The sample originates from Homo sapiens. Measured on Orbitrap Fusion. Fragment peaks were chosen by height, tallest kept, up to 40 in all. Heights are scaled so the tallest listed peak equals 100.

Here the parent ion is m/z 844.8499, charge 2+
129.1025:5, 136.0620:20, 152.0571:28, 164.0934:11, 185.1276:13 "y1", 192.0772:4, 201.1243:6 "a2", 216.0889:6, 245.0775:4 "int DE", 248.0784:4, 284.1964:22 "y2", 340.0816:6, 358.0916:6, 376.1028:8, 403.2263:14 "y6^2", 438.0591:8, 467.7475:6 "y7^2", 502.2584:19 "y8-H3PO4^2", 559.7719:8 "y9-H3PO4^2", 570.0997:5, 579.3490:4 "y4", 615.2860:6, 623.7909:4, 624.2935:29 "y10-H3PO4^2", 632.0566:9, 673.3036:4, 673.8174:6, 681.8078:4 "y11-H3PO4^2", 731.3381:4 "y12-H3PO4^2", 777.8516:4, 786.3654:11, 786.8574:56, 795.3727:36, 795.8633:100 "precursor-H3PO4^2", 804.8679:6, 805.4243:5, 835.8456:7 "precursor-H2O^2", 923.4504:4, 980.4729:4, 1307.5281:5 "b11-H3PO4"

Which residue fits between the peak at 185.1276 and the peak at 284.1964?
Between the peaks lies a gap of 99.0688, matching valine (V), for which the residue mass is 99.0684.

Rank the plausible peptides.
EVDEDS(+79.97)EPER(+10.01)EVR(+10.01) (confidence 0.99)